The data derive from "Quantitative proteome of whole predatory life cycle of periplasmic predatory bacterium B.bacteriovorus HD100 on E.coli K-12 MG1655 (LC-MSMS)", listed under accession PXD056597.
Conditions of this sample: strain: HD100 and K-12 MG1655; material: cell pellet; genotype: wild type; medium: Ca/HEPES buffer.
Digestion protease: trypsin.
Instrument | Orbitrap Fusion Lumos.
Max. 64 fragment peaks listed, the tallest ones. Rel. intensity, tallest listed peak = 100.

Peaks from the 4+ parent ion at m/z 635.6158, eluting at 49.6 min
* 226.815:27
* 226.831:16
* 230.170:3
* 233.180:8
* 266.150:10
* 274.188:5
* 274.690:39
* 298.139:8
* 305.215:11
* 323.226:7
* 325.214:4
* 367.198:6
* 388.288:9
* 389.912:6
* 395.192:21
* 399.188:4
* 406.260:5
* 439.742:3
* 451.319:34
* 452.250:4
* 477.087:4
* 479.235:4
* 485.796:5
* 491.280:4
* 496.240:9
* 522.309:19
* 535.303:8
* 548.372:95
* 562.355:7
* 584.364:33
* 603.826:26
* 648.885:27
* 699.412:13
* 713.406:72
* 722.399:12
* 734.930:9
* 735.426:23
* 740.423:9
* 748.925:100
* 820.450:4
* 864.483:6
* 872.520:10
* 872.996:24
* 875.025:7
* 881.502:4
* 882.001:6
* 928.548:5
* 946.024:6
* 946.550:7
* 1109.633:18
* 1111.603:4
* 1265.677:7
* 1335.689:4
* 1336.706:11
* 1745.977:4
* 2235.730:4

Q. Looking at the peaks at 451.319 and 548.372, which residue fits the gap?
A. The step is 97.053; proline (P) has residue mass 97.053 and matches it.

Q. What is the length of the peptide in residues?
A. Residue count: 15.

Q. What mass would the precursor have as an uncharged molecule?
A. The expression (m/z − 1.00728) × 4 evaluates to 2538.434 Da.

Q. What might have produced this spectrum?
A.
- (+304.21)-TETVK(+304.21)EEAPPAETPK(+304.21) - almost certain, 99%

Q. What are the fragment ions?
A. b8 2+ (748.925) | y2 (548.372) | b7 2+ (713.406) | y2 2+ (274.690) | y1 (451.319) | b5 2+ (584.364) | b6 2+ (648.885) | b4 (735.426) | internal-EAPP (395.192) | y7 2+ (522.309) | whole tag (305.215) | internal-APP (266.150) | internal-PPAET (496.240) | internal-EAP (298.139) | b2 (535.303) | internal-K(+304.21)E (562.355) | y6 (946.550) | b11 2+ M+1 (882.001) | b12 2+ (946.024) | b1 (406.260) | y6-H2O (928.548) | b11 2+ (881.502) | internal-PAET (399.188) | y3 2+ (325.214)

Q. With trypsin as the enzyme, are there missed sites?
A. 1: after K5.

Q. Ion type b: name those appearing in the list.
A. b1, b2, b4, b5, b6, b7, b8, b11 and b12.

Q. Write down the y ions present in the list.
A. y1, y2, y3, y6 and y7.